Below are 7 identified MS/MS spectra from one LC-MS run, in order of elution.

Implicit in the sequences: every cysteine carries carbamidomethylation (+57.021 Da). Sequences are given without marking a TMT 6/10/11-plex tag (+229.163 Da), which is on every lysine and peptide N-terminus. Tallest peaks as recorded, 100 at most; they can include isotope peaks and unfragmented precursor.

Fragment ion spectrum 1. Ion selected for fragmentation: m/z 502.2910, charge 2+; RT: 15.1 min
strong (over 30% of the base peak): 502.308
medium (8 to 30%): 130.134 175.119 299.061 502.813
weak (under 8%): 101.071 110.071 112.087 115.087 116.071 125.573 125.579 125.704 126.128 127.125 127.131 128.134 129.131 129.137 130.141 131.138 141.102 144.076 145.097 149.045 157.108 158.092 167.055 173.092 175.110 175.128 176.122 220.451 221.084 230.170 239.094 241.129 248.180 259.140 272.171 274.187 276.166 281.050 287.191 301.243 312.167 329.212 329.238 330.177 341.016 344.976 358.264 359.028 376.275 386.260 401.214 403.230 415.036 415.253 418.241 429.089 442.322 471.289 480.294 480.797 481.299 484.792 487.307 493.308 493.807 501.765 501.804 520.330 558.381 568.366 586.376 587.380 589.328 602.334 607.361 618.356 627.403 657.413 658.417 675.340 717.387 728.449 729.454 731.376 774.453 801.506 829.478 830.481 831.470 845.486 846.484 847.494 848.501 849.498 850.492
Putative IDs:
  VLGQSDR | 0.99
Molecular formula: C39[13C]4H75N12[15N]O14 | Species: Oceanidesulfovibrio marinus
Fragment ions:
m/z 175.119: y1
m/z 130.134: reporter
m/z 126.128: reporter
m/z 129.131: reporter
m/z 128.134: reporter
m/z 127.125: reporter
m/z 230.170: tag ion
m/z 131.138: reporter
m/z 130.141: reporter
m/z 158.092: y1-NH3
m/z 112.087: R-NH3 immonium
m/z 329.238: b1
m/z 675.340: y6
m/z 442.322: b2
m/z 127.131: reporter
m/z 129.137: reporter
m/z 301.243: a1
m/z 627.403: b4
m/z 157.108: y1-H2O
m/z 101.071: Q immonium
m/z 176.122: y1+i
Probable co-eluting peptide: GVTVAATR, charge 2, m/z 502.31; its peaks: y2 276.166, b2 386.260, y4 418.241, b3 487.307, b4 586.376, y6 618.356, b5 657.413, b6 728.449

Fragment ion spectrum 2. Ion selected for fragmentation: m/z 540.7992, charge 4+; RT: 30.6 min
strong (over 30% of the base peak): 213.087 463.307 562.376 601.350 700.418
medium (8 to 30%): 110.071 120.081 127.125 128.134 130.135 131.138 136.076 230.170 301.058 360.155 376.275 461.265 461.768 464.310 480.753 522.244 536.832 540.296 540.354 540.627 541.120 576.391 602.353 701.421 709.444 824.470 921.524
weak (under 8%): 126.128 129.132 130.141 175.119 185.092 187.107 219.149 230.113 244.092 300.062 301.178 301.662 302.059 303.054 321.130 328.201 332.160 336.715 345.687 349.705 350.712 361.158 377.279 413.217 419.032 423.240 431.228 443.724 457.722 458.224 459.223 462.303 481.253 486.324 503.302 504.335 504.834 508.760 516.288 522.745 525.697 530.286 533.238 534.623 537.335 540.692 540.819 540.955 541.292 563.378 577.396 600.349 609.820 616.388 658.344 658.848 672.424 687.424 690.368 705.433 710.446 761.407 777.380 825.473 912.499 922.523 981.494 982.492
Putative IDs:
  SSVIAASPGYLDEHGAK | 0.90
Molecular formula: C90[13C]8H156N22[15N]2O30 | Species: Oceanidesulfovibrio marinus
Fragment ions:
m/z 376.275: y1
m/z 230.170: tag ion
m/z 110.071: H immonium
m/z 136.076: Y immonium
m/z 130.135: reporter
m/z 128.134: reporter
m/z 127.125: reporter
m/z 131.138: reporter
m/z 126.128: reporter
m/z 129.132: reporter
m/z 658.344: y10^2
m/z 130.141: reporter
m/z 503.302: b3
m/z 616.388: b4
m/z 658.848: y10^2+i
m/z 687.424: b5
m/z 504.335: y3
m/z 486.324: y3-H2O
m/z 377.279: y1+i
m/z 609.820: y9^2

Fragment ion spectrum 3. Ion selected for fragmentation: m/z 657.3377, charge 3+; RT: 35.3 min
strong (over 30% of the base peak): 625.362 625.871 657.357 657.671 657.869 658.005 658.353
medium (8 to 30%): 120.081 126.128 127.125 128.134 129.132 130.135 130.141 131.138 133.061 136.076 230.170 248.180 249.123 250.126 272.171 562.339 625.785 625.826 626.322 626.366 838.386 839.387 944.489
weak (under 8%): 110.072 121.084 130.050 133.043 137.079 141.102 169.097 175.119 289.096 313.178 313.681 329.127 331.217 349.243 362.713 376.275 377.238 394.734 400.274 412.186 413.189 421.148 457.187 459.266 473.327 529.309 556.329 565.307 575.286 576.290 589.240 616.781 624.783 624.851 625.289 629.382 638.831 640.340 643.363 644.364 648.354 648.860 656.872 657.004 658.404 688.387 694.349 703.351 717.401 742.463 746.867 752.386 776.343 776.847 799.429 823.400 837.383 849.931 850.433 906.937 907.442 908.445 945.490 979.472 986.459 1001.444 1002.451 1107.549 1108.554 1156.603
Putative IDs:
  ERGPFPAYEESVFGR | 0.99
Molecular formula: C87[13C]4H133N22[15N]O26
Fragment ions:
m/z 136.076: Y immonium
m/z 120.081: F immonium
m/z 230.170: tag ion
m/z 129.132: reporter
m/z 126.128: reporter
m/z 130.135: reporter
m/z 127.125: reporter
m/z 130.141: reporter
m/z 131.138: reporter
m/z 128.134: reporter
m/z 175.119: y1
m/z 331.217: a1
m/z 137.079: Y immonium+i
m/z 703.351: b10^2
m/z 746.867: b11^2
m/z 638.831: b9^2
m/z 694.349: y6
m/z 799.429: b5-NH3
m/z 121.084: F immonium+i
m/z 565.307: y5
m/z 986.459: y8
m/z 823.400: y7

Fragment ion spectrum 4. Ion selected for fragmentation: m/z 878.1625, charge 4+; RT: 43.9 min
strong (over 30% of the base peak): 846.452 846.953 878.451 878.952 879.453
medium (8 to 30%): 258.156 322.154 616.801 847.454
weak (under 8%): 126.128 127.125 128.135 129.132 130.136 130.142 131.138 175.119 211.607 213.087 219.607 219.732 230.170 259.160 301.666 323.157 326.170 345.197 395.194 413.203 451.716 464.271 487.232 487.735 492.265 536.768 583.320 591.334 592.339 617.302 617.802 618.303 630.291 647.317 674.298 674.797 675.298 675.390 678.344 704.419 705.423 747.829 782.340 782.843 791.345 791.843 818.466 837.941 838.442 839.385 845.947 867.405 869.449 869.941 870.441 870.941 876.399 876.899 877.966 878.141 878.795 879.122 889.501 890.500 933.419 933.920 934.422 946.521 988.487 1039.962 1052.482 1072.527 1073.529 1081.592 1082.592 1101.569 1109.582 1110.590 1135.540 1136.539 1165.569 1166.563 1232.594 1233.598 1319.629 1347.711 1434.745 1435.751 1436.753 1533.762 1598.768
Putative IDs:
  AYHGEDAVCDFSLGNPDLSPPTCVSSTLDR | 0.90
Molecular formula: C146[13C]4H230N39[15N]O53S2
Fragment ions:
m/z 616.801: y11^2
m/z 617.302: y11^2+i
m/z 1232.594: y11
m/z 175.119: y1
m/z 617.802: y11^2+2i
m/z 131.138: reporter
m/z 1233.598: y11+i
m/z 782.340: b12-H2O^2
m/z 674.298: b10^2
m/z 782.843: b12-H2O^2+i
m/z 130.142: reporter
m/z 933.419: b15^2
m/z 126.128: reporter
m/z 129.132: reporter
m/z 747.829: b11^2
m/z 230.170: tag ion
m/z 674.797: b10^2+i
m/z 1135.540: y10
m/z 127.125: reporter
m/z 791.843: b12^2+i
m/z 487.232: b7^2
m/z 618.303: y11^2+3i
m/z 536.768: b8^2
m/z 130.136: reporter
m/z 487.735: b7^2+i
m/z 1072.527: b8
m/z 451.716: b6^2
m/z 675.298: b10^2+2i
m/z 933.920: b15^2+i
m/z 791.345: b12^2
m/z 876.899: b14^2+i
m/z 128.135: reporter
m/z 876.399: b14^2
m/z 583.320: b3-H2O
m/z 464.271: b2
m/z 678.344: y6
m/z 1319.629: y12
m/z 1073.529: b8+i
m/z 934.422: b15^2+2i
m/z 1136.539: y10+i
Probable co-eluting peptide: DFVINAGYPLDM(+15.99)R, charge 2, m/z 878.45; its peaks: y2 322.154, b2 492.265, b3 591.334, y5 647.317, b4 704.419, b5 818.466, y7 867.405, b6 889.501, b7 946.521, y9 1052.482, b8 1109.582, y10 1165.569, b11 1434.745

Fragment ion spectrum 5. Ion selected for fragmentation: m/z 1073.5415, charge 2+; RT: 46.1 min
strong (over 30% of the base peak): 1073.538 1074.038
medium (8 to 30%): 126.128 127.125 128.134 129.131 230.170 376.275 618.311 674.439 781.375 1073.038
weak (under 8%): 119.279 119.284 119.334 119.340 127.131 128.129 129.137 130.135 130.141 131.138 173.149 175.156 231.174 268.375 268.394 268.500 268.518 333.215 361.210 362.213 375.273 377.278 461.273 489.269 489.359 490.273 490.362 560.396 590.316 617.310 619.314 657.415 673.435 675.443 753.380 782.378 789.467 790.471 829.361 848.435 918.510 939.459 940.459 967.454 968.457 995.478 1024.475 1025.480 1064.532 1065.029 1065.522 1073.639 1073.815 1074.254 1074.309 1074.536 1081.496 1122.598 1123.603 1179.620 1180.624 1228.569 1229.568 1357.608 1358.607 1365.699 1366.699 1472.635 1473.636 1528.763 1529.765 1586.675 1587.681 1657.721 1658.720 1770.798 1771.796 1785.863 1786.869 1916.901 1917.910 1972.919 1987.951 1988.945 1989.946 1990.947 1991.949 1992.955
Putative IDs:
  MQEYWGGFEDNAIK | 0.99
Molecular formula: C92[13C]8H146N20[15N]2O28S
Fragment ions:
m/z 1073.538: p^2
m/z 1074.038: p^2+i
m/z 376.275: y1
m/z 128.134: reporter
m/z 129.131: reporter
m/z 674.439: y4
m/z 230.170: tag ion
m/z 126.128: reporter
m/z 618.311: b3
m/z 127.125: reporter
m/z 781.375: b4
m/z 1179.620: y9
m/z 1065.029: p-NH3^2
m/z 130.135: reporter
m/z 361.210: b1
m/z 967.454: b5
m/z 1472.635: b10
m/z 489.359: y2
m/z 130.141: reporter
m/z 489.269: b2
m/z 1365.699: y10
m/z 1064.532: p-H2O^2
m/z 1065.522: p-NH3^2+i
m/z 1770.798: b13
m/z 560.396: y3
m/z 1473.636: b10+i
m/z 1024.475: b6
m/z 1528.763: y11
m/z 789.467: y5
m/z 1180.624: y9+i
m/z 131.138: reporter
m/z 1122.598: y8
m/z 590.316: y9^2
m/z 333.215: a1
m/z 1657.721: b12
m/z 675.443: y4+i
m/z 1771.796: b13+i
m/z 1366.699: y10+i
m/z 782.378: b4+i
m/z 939.459: a5
m/z 968.457: b5+i
m/z 377.278: y1+i
m/z 753.380: a4
m/z 1081.496: b7
m/z 619.314: b3+i
m/z 1529.765: y11+i
m/z 1228.569: b8
m/z 918.510: y6
m/z 1658.720: b12+i
m/z 1357.608: b9
m/z 1586.675: b11
m/z 1074.536: p^2+2i
m/z 1785.863: y13
m/z 461.273: a2
m/z 129.137: reporter
m/z 127.131: reporter
m/z 128.129: reporter
m/z 790.471: y5+i
m/z 1786.869: y13+i
m/z 1123.603: y8+i
m/z 1025.480: b6+i
m/z 1358.607: b9+i
m/z 657.415: y4-NH3
m/z 1587.681: b11+i
m/z 490.362: y2+i
m/z 940.459: a5+i
m/z 362.213: b1+i
m/z 231.174: tag ion+i
m/z 490.273: b2+i
m/z 1229.568: b8+i

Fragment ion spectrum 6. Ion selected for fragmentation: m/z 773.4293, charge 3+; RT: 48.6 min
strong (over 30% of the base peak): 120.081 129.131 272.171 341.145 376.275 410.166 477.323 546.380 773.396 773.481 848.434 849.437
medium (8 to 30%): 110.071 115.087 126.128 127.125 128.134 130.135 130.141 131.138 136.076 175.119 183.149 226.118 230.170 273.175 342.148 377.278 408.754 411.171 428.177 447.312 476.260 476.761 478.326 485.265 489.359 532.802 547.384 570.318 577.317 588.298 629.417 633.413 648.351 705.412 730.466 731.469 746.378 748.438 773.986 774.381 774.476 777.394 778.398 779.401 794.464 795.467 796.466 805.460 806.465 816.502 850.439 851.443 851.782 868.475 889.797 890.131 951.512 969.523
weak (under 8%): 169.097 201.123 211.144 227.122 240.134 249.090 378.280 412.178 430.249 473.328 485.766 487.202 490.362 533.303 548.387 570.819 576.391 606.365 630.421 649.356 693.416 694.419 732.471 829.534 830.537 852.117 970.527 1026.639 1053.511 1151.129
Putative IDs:
  LAGSFYTLGSSSLGDGVTK | 0.99
Molecular formula: C98[13C]8H170N22[15N]2O33 | Species: Oceanidesulfovibrio marinus
Fragment ions:
m/z 376.275: y1
m/z 477.323: y2
m/z 120.081: F immonium
m/z 129.131: reporter
m/z 805.460: y6
m/z 377.278: y1+i
m/z 230.170: tag ion
m/z 130.135: reporter
m/z 126.128: reporter
m/z 127.125: reporter
m/z 633.413: y4
m/z 136.076: Y immonium
m/z 969.523: b7
m/z 131.138: reporter
m/z 128.134: reporter
m/z 130.141: reporter
m/z 748.438: y5
m/z 705.412: b5
m/z 868.475: b6
m/z 806.465: y6+i
m/z 951.512: b7-H2O
m/z 478.326: y2+i
m/z 970.527: b7+i
m/z 378.280: y1+2i
m/z 576.391: y3
Probable co-eluting peptide: EAFAEAPQDSFVTM(+15.99)GIK, charge 3, m/z 772.41; its peaks: b2 430.249, y2 489.359, y3 546.380, b3 577.317, b4 648.351, y4 693.416, b5 777.394, y5 794.464, b6 848.434

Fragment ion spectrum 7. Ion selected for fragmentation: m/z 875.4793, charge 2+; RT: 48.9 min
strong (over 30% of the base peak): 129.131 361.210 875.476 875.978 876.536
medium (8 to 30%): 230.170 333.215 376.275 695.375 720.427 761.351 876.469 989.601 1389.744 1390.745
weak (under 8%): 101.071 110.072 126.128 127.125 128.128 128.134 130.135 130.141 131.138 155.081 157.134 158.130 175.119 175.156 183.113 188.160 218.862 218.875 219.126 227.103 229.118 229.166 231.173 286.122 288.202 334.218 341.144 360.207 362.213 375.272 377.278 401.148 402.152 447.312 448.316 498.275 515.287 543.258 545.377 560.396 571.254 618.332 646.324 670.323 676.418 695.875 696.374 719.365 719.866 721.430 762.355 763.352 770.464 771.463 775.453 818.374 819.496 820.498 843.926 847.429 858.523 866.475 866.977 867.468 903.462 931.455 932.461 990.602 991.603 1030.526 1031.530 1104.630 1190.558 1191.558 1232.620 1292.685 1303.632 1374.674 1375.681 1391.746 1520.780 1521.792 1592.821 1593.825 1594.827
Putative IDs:
  MPGMDGLVCIAK | 0.99
Molecular formula: C70[13C]8H134N16[15N]2O20S3
Fragment ions:
m/z 875.476: p^2
m/z 875.978: p^2+i
m/z 129.131: reporter
m/z 361.210: b1
m/z 230.170: tag ion
m/z 1389.744: y11
m/z 333.215: a1
m/z 989.601: y7
m/z 695.375: y11^2
m/z 1390.745: y11+i
m/z 376.275: y1
m/z 761.351: b5
m/z 720.427: y4
m/z 447.312: y2
m/z 695.875: y11^2+i
m/z 819.496: y5
m/z 362.213: b1+i
m/z 130.135: reporter
m/z 990.602: y7+i
m/z 1391.746: y11+2i
m/z 560.396: y3
m/z 127.125: reporter
m/z 401.148: internal PGMD
m/z 762.355: b5+i
m/z 126.128: reporter
m/z 1030.526: b8
m/z 721.430: y4+i
m/z 128.128: reporter
m/z 931.455: b7
m/z 128.134: reporter
m/z 696.374: y11^2+2i
m/z 1104.630: y8
m/z 866.475: p-H2O^2
m/z 231.173: tag ion+i
m/z 130.141: reporter
m/z 1190.558: b9
m/z 131.138: reporter
m/z 646.324: b4
m/z 1031.530: b8+i
m/z 571.254: internal PGMDGL
m/z 377.278: y1+i
m/z 866.977: p-H2O^2+i
m/z 334.218: a1+i
m/z 515.287: b3
m/z 448.316: y2+i
m/z 155.081: internal PG
m/z 818.374: b6
m/z 991.603: y7+2i
m/z 1303.632: b10
m/z 932.461: b7+i
m/z 1375.681: b11+i
m/z 820.498: y5+i
m/z 1374.674: b11
m/z 618.332: y9^2
m/z 402.152: internal PGMD+i
m/z 286.122: internal PGM
m/z 763.352: b5+2i
m/z 1292.685: y10
m/z 903.462: a7
m/z 1191.558: b9+i

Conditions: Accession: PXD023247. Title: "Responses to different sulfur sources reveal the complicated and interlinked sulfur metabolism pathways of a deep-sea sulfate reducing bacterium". This one is from Oceanidesulfovibrio marinus. The sample: run type: fraction series; strain: CS1; material: cells. The digest was prepared with trypsin. The instrument in this experiment was Q Exactive Plus; ions were fragmented by HCD.